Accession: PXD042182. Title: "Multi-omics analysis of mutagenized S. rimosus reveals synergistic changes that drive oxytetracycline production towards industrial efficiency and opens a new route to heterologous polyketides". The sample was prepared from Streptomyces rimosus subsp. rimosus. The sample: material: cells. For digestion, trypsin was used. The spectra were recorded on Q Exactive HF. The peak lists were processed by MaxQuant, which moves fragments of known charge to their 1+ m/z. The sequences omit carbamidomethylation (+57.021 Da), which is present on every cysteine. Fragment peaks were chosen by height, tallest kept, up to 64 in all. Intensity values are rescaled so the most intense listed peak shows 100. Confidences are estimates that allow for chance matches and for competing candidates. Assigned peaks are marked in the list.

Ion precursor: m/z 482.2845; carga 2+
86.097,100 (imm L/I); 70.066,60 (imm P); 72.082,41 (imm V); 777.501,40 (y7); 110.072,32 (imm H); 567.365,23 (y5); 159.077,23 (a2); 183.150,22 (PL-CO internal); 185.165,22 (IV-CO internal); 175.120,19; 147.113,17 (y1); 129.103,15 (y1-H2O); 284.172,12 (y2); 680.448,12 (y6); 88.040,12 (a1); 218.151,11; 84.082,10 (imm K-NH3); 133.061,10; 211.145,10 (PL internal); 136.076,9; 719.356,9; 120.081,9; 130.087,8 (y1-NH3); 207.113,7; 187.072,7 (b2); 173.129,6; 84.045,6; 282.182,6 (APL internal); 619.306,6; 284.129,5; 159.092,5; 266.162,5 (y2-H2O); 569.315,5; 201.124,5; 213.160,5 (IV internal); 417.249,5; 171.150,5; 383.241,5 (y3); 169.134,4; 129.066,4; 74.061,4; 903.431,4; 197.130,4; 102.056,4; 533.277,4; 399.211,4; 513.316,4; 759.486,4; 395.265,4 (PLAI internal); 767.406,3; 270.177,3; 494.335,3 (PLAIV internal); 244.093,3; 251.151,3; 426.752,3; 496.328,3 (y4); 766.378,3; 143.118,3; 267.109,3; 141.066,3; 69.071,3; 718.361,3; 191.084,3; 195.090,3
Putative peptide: DAPLAIVHK
Chance of being right: 99%
Alternative assignments: n/a
Modifications: none
Theoretical neutral mass: 962.5549 Da
Precursor mass error: -0.5 ppm
Matched intensity: 71%
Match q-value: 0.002
From protein: Ribose-phosphate pyrophosphokinase (prs, A0ABY3Z6E0)
Protein positions: 193-201
Peptide ends: one end was not made by the enzyme